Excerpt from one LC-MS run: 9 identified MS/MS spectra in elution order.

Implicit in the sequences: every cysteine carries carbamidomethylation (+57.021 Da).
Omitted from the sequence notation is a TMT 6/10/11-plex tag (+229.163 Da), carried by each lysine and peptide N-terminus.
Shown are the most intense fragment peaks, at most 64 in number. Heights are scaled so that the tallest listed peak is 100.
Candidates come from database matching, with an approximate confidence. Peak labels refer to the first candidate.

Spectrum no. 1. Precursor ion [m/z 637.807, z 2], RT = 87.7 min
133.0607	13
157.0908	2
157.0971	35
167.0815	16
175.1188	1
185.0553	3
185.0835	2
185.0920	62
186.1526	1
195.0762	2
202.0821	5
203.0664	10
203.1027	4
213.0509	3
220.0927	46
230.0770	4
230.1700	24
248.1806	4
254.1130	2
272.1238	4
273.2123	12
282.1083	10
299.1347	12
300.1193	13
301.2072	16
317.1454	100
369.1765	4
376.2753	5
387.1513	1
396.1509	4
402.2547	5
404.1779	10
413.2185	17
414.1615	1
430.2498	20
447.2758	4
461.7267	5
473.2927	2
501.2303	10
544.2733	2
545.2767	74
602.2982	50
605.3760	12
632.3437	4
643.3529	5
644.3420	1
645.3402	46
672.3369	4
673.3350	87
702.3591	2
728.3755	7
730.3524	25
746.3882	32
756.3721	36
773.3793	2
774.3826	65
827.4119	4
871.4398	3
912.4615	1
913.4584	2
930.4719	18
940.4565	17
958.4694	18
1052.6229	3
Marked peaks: 133.0607 -> y1 +N, 220.0927 -> y2 +S, 317.1454 -> y3 +P, 404.1779 -> y4 +S, 501.2303 -> y5 +P, 301.2072 -> b1 +A, 430.2498 -> b2 +E, 545.2767 -> b3 +D, 602.2982 -> b4 +G, 673.3350 -> b5 +A, 774.3826 -> b6 +T, 871.4398 -> b7 +P, 958.4694 -> b8 +S, 202.0821 -> y2-H2O, 203.0664 -> y2-NH3, 299.1347 -> y3-H2O, 300.1193 -> y3-NH3, 387.1513 -> y4-NH3, 756.3721 -> b6-H2O, 940.4565 -> b8-H2O, 273.2123 -> a1, 402.2547 -> a2, 645.3402 -> a5, 746.3882 -> a6, 930.4719 -> a8, 157.0971 -> internal PS-CO, 167.0815 -> internal PS-H2O, 185.0920 -> internal PS, 254.1130 -> internal SPS-H2O, 272.1238 -> internal SPS, 369.1765 -> internal PSPS, 230.1700 -> cleaved tag
Best candidate: AEDGATPSPSN [99%]
Monoisotopic mass: 1273.5989 Da
Peptide ends: one end was not made by the enzyme

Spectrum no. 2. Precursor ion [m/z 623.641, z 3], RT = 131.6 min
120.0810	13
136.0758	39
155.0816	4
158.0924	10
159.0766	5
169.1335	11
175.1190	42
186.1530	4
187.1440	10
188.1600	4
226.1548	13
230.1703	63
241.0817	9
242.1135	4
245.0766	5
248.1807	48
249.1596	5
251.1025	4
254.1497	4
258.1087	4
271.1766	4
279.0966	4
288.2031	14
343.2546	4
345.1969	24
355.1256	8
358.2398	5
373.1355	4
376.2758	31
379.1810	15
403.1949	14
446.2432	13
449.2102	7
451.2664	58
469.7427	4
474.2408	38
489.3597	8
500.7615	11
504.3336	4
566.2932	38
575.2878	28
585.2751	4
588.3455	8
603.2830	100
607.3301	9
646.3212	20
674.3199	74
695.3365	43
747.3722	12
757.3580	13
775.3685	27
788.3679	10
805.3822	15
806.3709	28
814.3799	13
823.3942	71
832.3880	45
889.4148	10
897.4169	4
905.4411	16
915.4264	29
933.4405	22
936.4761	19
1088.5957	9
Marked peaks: 175.1190 -> y1 +R, 288.2031 -> y2 +L, 451.2664 -> y3 +Y, 566.2932 -> y4 +D, 695.3365 -> y5 +E, 823.3942 -> y6 +Q, 936.4761 -> y7 +I, 345.1969 -> b1 +D, 474.2408 -> b2 +E, 603.2830 -> b3 +E, 674.3199 -> b4 +A, 775.3685 -> b5 +T, 832.3880 -> b6 +G, 933.4405 -> b7 +T, 158.0924 -> y1-NH3, 271.1766 -> y2-NH3, 805.3822 -> y6-H2O, 806.3709 -> y6-NH3, 403.1949 -> y6-H2O^2, 585.2751 -> b3-H2O, 757.3580 -> b5-H2O, 814.3799 -> b6-H2O, 915.4264 -> b7-H2O, 446.2432 -> a2, 575.2878 -> a3, 646.3212 -> a4, 747.3722 -> a5, 905.4411 -> a7, 159.0766 -> internal TG, 245.0766 -> internal ED, 251.1025 -> internal DY-CO, 258.1087 -> internal QE, 279.0966 -> internal DY, 355.1256 -> internal QED-H2O, 373.1355 -> internal QED, 136.0758 -> imm. Y, 230.1703 -> cleaved tag
Best candidate: DEEATGTIQEDYLR [99%]
Monoisotopic mass: 1867.9002 Da
Peptide ends: one end was not made by the enzyme

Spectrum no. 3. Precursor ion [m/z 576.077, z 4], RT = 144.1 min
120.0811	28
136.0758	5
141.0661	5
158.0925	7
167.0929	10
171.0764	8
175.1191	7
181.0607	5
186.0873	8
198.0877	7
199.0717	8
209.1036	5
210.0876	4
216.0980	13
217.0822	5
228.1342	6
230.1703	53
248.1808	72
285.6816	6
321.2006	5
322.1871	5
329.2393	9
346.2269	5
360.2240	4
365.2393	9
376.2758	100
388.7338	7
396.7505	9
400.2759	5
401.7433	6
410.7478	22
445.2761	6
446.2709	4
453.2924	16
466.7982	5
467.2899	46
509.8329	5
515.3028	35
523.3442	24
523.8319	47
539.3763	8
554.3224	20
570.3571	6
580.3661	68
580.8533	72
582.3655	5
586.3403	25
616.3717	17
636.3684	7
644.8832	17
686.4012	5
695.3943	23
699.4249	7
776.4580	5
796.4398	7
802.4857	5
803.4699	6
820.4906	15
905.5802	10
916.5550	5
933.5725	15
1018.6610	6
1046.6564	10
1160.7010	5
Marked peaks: 376.2758 -> y1 +K, 523.3442 -> y2 +F, 580.3661 -> y3 +G, 695.3943 -> y4 +D, 796.4398 -> y5 +T, 360.2240 -> b4^2, 820.4906 -> b5 +T, 410.7478 -> b5^2, 933.5725 -> b6 +I, 467.2899 -> b6^2, 1046.6564 -> b7 +L, 523.8319 -> b7^2, 1160.7010 -> b8 +N, 580.8533 -> b8^2, 616.3717 -> b9^2 +A, 644.8832 -> b10^2 +G, 401.7433 -> b5-H2O^2, 636.3684 -> b10-NH3^2, 686.4012 -> b11-H2O^2, 905.5802 -> a6, 1018.6610 -> a7, 158.0925 -> internal NA-CO, 186.0873 -> internal NA, 198.0877 -> internal TN-H2O, 199.0717 -> internal TD-H2O, 216.0980 -> internal TN, 217.0822 -> internal TD, 228.1342 -> internal LN, 120.0811 -> imm. F, 136.0758 -> imm. Y, 230.1703 -> cleaved tag
Best candidate: RVYATILNAGTNTDGFK isolated at M+2 [98%]
Monoisotopic mass: 2298.2738 Da

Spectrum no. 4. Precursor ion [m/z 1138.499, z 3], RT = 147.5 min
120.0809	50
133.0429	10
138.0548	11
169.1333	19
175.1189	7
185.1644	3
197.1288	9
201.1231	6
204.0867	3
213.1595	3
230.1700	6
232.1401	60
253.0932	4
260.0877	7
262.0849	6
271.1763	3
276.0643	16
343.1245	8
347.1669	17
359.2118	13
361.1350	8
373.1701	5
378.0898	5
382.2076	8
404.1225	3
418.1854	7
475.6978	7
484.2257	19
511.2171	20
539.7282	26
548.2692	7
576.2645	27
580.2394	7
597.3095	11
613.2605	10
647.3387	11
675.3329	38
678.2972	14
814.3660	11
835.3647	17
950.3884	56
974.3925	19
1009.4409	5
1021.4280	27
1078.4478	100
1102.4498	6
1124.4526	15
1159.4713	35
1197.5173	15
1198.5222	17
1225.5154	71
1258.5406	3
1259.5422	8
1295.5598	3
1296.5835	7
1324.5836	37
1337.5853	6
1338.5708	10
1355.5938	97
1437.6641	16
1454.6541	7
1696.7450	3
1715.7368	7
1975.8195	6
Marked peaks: 175.1189 -> y1 +R, 232.1401 -> y2 +G, 347.1669 -> y3 +D, 484.2257 -> y4 +H, 597.3095 -> y5 +L, 814.3660 -> y7 +GC, 974.3925 -> y8 +C, 1102.4498 -> y9 +Q, 1159.4713 -> y10 +G, 580.2394 -> y10^2, 1258.5406 -> y11 +V, 1355.5938 -> y12 +P, 678.2972 -> y12^2, 1454.6541 -> y13 +V, 1715.7368 -> y15 +TC, 359.2118 -> b1 +E, 576.2645 -> b3 +GC, 675.3329 -> b4 +V, 835.3647 -> b5 +C, 950.3884 -> b6 +D, 1021.4280 -> b7 +A, 1078.4478 -> b8 +G, 1225.5154 -> b9 +F, 1324.5836 -> b10 +V, 1437.6641 -> b11 +L, 1696.7450 -> b14 +SGD, 1337.5853 -> y12-H2O, 1338.5708 -> y12-NH3, 548.2692 -> a3, 647.3387 -> a4, 1197.5173 -> a9, 1296.5835 -> a10, 169.1333 -> internal VP-CO, 185.1644 -> internal VL-CO, 197.1288 -> internal VP, 201.1231 -> internal LS, 213.1595 -> internal VL, 253.0932 -> internal HD, 260.0877 -> internal SGD, 262.0849 -> internal TC, 276.0643 -> internal CD, 361.1350 -> internal SGDT, 373.1701 -> internal LSGD, 378.0898 -> internal CGC, 382.2076 -> internal PVGQ, 404.1225 -> internal CDAG, 120.0809 -> imm. F, 133.0429 -> imm. C(cam), 230.1700 -> cleaved tag, 1198.5222 -> a9 M+1, 1259.5422 -> y11 M+1
Best candidate: EGCVCDAGFVLSGDTCVPVGQCGCLHDGR isolated at M+2 [99%]
Monoisotopic mass: 3410.4773 Da

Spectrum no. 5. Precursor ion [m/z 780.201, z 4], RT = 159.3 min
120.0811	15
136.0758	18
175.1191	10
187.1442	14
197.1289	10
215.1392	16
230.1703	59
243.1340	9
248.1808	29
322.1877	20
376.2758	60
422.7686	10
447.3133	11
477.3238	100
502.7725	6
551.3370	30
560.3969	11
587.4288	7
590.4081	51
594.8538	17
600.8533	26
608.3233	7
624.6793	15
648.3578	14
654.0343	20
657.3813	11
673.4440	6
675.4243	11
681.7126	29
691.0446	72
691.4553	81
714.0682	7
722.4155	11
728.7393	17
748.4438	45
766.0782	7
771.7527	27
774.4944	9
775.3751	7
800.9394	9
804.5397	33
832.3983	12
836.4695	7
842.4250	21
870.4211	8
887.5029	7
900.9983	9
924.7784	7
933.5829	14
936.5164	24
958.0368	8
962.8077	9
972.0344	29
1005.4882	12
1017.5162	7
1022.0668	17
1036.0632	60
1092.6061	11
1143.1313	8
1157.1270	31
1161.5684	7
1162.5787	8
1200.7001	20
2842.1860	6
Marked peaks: 376.2758 -> y1 +K, 477.3238 -> y2 +T, 590.4081 -> y3 +L, 691.4553 -> y4 +T, 804.5397 -> y5 +I, 933.5829 -> y6 +E, 587.4288 -> b1 +K, 422.7686 -> b3^2 +QE, 1200.7001 -> b6 +LQD, 600.8533 -> b6^2, 800.9394 -> b9^2 +ERD, 900.9983 -> b11^2 +SL, 936.5164 -> b12^2 +A, 624.6793 -> b12^3, 972.0344 -> b13^2 +A, 648.3578 -> b13^3, 1036.0632 -> b14^2 +Q, 691.0446 -> b14^3, 1092.6061 -> b15^2 +L, 728.7393 -> b15^3, 1157.1270 -> b16^2 +E, 771.7527 -> b16^3, 673.4440 -> y4-H2O, 187.1442 -> internal IT-CO, 197.1289 -> internal IT-H2O, 215.1392 -> internal IT, 243.1340 -> internal EL, 230.1703 -> cleaved tag
Best candidate: KQELQDERDSLAAQLEITLTK isolated at M+1 [99%]
Monoisotopic mass: 3115.7697 Da

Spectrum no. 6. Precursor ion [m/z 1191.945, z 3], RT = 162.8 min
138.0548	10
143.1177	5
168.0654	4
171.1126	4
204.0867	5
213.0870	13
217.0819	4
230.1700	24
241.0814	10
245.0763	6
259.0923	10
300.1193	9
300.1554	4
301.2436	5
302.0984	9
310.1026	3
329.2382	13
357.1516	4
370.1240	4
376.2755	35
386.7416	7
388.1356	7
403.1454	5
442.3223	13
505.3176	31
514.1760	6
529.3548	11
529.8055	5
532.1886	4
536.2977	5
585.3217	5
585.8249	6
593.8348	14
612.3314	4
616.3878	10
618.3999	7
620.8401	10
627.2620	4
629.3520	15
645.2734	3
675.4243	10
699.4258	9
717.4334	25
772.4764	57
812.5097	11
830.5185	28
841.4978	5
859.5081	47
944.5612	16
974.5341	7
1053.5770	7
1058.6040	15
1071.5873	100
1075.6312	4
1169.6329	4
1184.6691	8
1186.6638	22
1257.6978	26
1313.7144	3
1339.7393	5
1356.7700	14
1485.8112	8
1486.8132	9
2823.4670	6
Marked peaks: 376.2755 -> y1 +K, 505.3176 -> y2 +E, 618.3999 -> y3 +I, 675.4243 -> y4 +G, 772.4764 -> y5 +P, 386.7416 -> y5^2, 859.5081 -> y6 +S, 974.5341 -> y7 +D, 1071.5873 -> y8 +P, 536.2977 -> y8^2, 1184.6691 -> y9 +I, 1313.7144 -> y10 +E, 329.2382 -> b1 +V, 442.3223 -> b2 +L, 529.3548 -> b3 +S, 616.3878 -> b4 +S, 717.4334 -> b5 +T, 830.5185 -> b6 +I, 944.5612 -> b7 +N, 1058.6040 -> b8 +N, 1186.6638 -> b9 +Q, 1257.6978 -> b10 +A, 1356.7700 -> b11 +V, 1485.8112 -> b12 +E, 841.4978 -> y6-H2O, 1053.5770 -> y8-H2O, 699.4258 -> b5-H2O, 812.5097 -> b6-H2O, 1169.6329 -> b9-NH3, 1339.7393 -> b11-NH3, 301.2436 -> a1, 143.1177 -> internal AV-CO, 171.1126 -> internal AV, 213.0870 -> internal PD, 217.0819 -> internal TD, 241.0814 -> internal EE-H2O, 245.0763 -> internal DE, 259.0923 -> internal EE, 300.1193 -> internal PDS, 300.1554 -> internal AVE, 302.0984 -> internal DEG, 357.1516 -> internal NNQ, 370.1240 -> internal EEE-H2O, 388.1356 -> internal EEE, 403.1454 -> internal TDEG, 230.1700 -> cleaved tag, 1486.8132 -> b12 M+1
Best candidate: VLSSTINNQAVETDEGIEEEIPDSPGIEK isolated at M+2 [99%]
Monoisotopic mass: 3570.8194 Da

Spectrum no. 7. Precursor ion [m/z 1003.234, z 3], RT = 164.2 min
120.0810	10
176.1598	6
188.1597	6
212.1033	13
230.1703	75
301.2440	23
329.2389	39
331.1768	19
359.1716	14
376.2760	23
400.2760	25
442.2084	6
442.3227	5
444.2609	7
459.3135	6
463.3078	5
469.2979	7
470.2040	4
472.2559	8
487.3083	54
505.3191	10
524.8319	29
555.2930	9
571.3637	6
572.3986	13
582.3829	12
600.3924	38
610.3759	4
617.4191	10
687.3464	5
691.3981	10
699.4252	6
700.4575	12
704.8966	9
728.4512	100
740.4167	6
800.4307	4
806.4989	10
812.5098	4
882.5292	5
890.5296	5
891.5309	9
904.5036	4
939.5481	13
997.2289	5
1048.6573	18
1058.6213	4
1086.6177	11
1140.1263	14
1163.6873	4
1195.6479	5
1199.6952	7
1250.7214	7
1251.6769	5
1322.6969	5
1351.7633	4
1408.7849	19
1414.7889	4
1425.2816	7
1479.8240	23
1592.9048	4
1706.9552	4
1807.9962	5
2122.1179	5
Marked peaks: 376.2760 -> y1 +K, 505.3191 -> y2 +E, 691.3981 -> y3 +W, 1048.6573 -> y4 +K, 524.8319 -> y4^2, 1163.6873 -> y5 +D, 1250.7214 -> y6 +S, 1351.7633 -> y7 +T, 1408.7849 -> y8 +G, 704.8966 -> y8^2, 1479.8240 -> y9 +A, 740.4167 -> y9^2, 1592.9048 -> y10 +I, 1706.9552 -> y11 +N, 1807.9962 -> y12 +T, 904.5036 -> y12^2, 1140.1263 -> y17^2, 329.2389 -> b1 +V, 400.2760 -> b2 +A, 487.3083 -> b3 +S, 600.3924 -> b4 +I, 728.4512 -> b5 +Q, 882.5292 -> b7 +PG, 939.5481 -> b8 +G, 1086.6177 -> b9 +F, 1199.6952 -> b10 +L, 1414.7889 -> b12 +TN, 1195.6479 -> y18-NH3^2, 469.2979 -> b3-H2O, 582.3829 -> b4-H2O, 301.2440 -> a1, 459.3135 -> a3, 572.3986 -> a4, 700.4575 -> a5, 1058.6213 -> a9, 997.2289 -> prec-NH3^3, 212.1033 -> internal PGG, 359.1716 -> internal PGGF, 472.2559 -> internal PGGFL, 120.0810 -> imm. F, 230.1703 -> cleaved tag
Best candidate: VASIQPGGFLTNIAGTSDKWEK isolated at M+1 [99%]
Monoisotopic mass: 3005.6795 Da

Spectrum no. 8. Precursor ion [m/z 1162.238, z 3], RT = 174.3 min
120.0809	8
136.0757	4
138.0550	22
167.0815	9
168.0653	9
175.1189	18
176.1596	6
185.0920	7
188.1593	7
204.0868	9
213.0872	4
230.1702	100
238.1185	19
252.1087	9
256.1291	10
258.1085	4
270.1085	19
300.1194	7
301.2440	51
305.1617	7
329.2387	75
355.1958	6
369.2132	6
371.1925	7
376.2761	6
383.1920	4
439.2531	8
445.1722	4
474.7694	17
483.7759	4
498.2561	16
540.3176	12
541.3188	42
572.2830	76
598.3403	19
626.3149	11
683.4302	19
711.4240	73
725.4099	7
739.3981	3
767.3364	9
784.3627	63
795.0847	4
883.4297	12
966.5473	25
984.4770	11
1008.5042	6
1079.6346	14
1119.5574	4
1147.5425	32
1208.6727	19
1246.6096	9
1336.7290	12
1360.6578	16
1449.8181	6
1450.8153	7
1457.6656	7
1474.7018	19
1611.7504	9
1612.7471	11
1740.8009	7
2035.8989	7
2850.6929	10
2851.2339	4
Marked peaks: 175.1189 -> y1 +R, 572.2830 -> y4 +SYF, 784.3627 -> y6 +PD, 883.4297 -> y7 +V, 984.4770 -> y8 +T, 1147.5425 -> y9 +Y, 1246.6096 -> y10 +V, 1360.6578 -> y11 +N, 1474.7018 -> y12 +N, 1611.7504 -> y13 +H, 1740.8009 -> y14 +E, 329.2387 -> b1 +V, 541.3188 -> b3 +PD, 598.3403 -> b4 +G, 711.4240 -> b5 +L, 966.5473 -> b8 +PSA, 1079.6346 -> b9 +L, 1208.6727 -> b10 +E, 1336.7290 -> b11 +Q, 1449.8181 -> b12 +L, 1119.5574 -> b18^2, 305.1617 -> y2-NH3, 767.3364 -> y6-NH3, 1457.6656 -> y12-NH3, 301.2440 -> a1, 683.4302 -> a5, 167.0815 -> internal PS-H2O, 185.0920 -> internal PS, 213.0872 -> internal PD, 238.1185 -> internal PSA-H2O, 252.1087 -> internal HN, 256.1291 -> internal PSA, 258.1085 -> internal EQ, 270.1085 -> internal PDG, 300.1194 -> internal PDS, 355.1958 -> internal GLPS, 369.2132 -> internal LPSA, 371.1925 -> internal LEQ, 383.1920 -> internal PDGL, 498.2561 -> internal PSALE, 626.3149 -> internal PSALEQ, 120.0809 -> imm. F, 136.0757 -> imm. Y, 230.1702 -> cleaved tag, 1450.8153 -> b12 M+1, 1612.7471 -> y13 M+1
Best candidate: VPDGLPSALEQLYMEHNNVYTVPDSYFR isolated at M+1 [99%]
Monoisotopic mass: 3482.7019 Da

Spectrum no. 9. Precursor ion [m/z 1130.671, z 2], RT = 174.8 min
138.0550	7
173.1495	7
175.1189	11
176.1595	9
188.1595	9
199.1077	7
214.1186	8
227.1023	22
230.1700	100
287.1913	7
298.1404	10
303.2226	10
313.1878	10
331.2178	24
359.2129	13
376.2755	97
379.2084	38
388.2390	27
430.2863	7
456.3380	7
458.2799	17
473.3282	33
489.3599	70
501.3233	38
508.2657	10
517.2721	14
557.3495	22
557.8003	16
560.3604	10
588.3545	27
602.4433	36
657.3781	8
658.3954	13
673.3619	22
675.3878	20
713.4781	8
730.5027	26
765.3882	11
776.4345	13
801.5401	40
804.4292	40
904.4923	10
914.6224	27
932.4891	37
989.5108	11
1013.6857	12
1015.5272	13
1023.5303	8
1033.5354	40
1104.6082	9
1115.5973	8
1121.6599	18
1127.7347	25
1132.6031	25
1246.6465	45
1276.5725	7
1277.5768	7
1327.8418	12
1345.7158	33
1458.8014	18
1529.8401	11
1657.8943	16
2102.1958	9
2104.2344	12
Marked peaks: 376.2755 -> y1 +K, 489.3599 -> y2 +L, 602.4433 -> y3 +I, 730.5027 -> y4 +Q, 801.5401 -> y5 +A, 914.6224 -> y6 +L, 1013.6857 -> y7 +V, 1127.7347 -> y8 +N, 1327.8418 -> y10 +TV, 331.2178 -> b1 +T, 388.2390 -> b2 +G, 501.3233 -> b3 +L, 588.3545 -> b4 +S, 675.3878 -> b5 +S, 804.4292 -> b6 +E, 932.4891 -> b7 +Q, 1033.5354 -> b8 +T, 1132.6031 -> b9 +V, 1246.6465 -> b10 +N, 1345.7158 -> b11 +V, 1458.8014 -> b12 +L, 1529.8401 -> b13 +A, 1657.8943 -> b14 +Q, 713.4781 -> y4-NH3, 657.3781 -> b5-H2O, 1015.5272 -> b8-H2O, 303.2226 -> a1, 473.3282 -> a3, 560.3604 -> a4, 776.4345 -> a6, 904.4923 -> a7, 1104.6082 -> a9, 1121.6599 -> prec-NH3^2, 214.1186 -> internal VN, 313.1878 -> internal VNV, 230.1700 -> cleaved tag
Best candidate: TGLSSEQTVNVLAQILK isolated at M+1 [99%]
Monoisotopic mass: 2258.3251 Da

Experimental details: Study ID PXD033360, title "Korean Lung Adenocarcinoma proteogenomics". The sample analysed here came from Homo sapiens. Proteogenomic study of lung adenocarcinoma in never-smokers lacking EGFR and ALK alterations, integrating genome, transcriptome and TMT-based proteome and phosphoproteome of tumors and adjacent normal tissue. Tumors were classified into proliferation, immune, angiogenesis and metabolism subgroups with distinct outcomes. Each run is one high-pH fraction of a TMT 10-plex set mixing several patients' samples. Experimental condition: material: lung tissue; clinical group: never-smoker lung adenocarcinoma without EGFR or ALK alteration; extract: tryptic peptides, high-pH reversed-phase fraction, global proteome; fraction: 20. The digesting enzyme was trypsin. The peptide ions were fragmented by HCD; the mass spectrometer was Q Exactive.